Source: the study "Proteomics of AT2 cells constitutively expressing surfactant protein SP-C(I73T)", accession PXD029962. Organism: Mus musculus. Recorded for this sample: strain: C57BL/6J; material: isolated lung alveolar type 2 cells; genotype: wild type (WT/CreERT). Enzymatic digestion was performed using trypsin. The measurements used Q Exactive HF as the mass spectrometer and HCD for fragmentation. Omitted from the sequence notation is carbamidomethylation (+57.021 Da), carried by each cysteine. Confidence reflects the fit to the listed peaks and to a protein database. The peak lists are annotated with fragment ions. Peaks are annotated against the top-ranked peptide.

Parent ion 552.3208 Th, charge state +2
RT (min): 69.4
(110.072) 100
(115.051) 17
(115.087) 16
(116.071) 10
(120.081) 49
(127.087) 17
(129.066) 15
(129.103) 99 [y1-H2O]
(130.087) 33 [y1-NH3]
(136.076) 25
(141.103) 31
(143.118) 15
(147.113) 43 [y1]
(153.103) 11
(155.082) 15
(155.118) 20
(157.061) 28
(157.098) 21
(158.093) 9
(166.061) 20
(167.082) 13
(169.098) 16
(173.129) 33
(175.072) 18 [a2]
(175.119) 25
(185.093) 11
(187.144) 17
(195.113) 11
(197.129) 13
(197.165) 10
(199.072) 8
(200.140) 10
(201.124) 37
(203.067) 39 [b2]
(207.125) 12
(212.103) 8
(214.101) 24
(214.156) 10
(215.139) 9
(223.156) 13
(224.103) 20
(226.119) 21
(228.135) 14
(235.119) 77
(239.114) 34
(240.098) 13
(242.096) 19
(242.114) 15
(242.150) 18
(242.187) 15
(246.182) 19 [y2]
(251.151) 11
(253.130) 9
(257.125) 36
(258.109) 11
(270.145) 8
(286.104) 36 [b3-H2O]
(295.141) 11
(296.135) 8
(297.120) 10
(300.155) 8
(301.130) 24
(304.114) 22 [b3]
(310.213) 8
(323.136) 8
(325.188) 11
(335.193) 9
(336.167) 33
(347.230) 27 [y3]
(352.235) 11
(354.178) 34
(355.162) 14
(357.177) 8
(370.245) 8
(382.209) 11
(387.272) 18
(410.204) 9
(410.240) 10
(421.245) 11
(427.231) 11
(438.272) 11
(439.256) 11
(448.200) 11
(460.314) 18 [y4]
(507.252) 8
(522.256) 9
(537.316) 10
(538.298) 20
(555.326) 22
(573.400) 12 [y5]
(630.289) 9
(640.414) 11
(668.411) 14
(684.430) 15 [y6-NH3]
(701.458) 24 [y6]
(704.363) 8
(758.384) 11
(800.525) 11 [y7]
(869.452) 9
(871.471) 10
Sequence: SDTVQLLTVK, 0.99
Calculated mass: 1102.6234 Da | Precursor error: +3.3 ppm | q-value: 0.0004 | Species: Mus musculus | Order not fixed by the main ion series: S1-D2
Apparently also in the isolation window: KLQQGIAPSGPAGELKFEPHT, 4+, precursor 552.05. Ions: b2 242.19, y2 257.13, y3 354.18, b3 370.25, b5 555.33, y5 630.29, b6 668.41, y6 758.38, y7 871.47